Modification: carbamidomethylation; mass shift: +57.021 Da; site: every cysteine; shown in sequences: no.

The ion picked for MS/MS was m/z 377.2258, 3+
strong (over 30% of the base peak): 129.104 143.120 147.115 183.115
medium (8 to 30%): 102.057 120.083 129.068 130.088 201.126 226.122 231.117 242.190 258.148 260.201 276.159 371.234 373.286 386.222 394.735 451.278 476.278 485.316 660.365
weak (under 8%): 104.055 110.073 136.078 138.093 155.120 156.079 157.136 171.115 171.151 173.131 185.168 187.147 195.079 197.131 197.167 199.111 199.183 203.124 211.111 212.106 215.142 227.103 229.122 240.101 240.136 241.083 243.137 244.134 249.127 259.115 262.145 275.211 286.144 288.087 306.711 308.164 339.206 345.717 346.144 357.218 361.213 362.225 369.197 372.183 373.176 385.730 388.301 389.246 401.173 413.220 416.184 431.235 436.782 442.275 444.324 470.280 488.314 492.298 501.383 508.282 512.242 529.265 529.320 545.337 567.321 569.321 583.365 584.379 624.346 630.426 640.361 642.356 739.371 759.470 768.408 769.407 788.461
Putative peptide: EVLKDGDLIK
Reliability: confident
Formula: C50H88N12O17
Monoisotopic mass: 1128.6390 Da
Mass error: +14.6 ppm
Explained intensity: 47%
Bond coverage: 8 of 9
Measured neutral mass: 1128.656 Da
Peak annotations:
ion	m/z
a1	102.057
y1-H2O	129.104
y1-NH3	130.088
y1	147.115
y3^2+	187.147
a2	201.126
b2-H2O	211.111
b2	229.122
y2-H2O	242.190
y2	260.201
internal GDL	286.144
internal DGD	288.087
internal LKD	357.218
y3	373.286
y7-H2O^2+	385.730
y7-NH3^2+	386.222
y7^2+	394.735
internal DGDL	401.173
internal KDGD	416.184
y8-H2O^2+	442.275
y8^2+	451.278
y4	488.314
y9-NH3^2+	492.298
y5	545.337
b5-H2O	567.321
b6-H2O	624.346
b6	642.356
y6	660.365
b7-H2O	739.371
y7	788.461

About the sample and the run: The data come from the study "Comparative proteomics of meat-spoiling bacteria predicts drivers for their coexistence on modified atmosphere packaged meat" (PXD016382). The sample: material: bacterial cells; medium: meat simulation medium; time: exponential growth phase. For digestion, trypsin was used. The mass spectrometer used was Q Exactive HF-X, with HCD as the fragmentation method.